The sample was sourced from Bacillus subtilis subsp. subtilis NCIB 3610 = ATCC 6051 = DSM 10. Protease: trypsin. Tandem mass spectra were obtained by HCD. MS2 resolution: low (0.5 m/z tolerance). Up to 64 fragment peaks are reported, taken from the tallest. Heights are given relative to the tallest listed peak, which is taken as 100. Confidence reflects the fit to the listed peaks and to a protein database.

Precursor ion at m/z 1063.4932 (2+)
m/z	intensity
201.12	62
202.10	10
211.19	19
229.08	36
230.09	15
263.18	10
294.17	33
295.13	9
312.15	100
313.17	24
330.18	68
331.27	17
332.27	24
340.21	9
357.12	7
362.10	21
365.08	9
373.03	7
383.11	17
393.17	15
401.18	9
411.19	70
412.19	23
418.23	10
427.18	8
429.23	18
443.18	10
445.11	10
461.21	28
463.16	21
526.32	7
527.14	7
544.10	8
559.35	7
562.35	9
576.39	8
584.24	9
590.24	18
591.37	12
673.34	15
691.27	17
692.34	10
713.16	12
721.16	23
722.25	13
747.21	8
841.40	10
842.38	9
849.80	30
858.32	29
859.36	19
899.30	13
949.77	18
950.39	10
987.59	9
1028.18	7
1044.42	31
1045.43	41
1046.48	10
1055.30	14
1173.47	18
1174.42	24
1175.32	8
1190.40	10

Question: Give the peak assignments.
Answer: 201.12 = a2, 229.08 = b2, 312.15 = b3-H2O, 330.18 = b3, 332.27 = y3, 401.18 = a4, 411.19 = b4-H2O, 412.19 = b4-H2O 13C, 429.23 = b4, 443.18 = y4-H2O, 461.21 = y4, 559.35 = b5-NH3, 576.39 = b5, 590.24 = y5, 673.34 = b6-H2O, 691.27 = b6, 692.34 = b6 13C, 721.16 = y6, 722.25 = y6 13C, 858.32 = y7, 859.36 = y7 13C, 1044.42 = y9, 1173.47 = y10

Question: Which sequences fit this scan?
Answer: EVTVFDVYEGEHMEEGKK, probability 0.99

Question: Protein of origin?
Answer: Phenylalanine--tRNA ligase beta subunit (pheT, P17922), residues 746 to 763.

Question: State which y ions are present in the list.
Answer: y3, y4, y5, y6, y7, y9 and y10.

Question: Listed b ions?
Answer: b2, b3, b4, b5 and b6.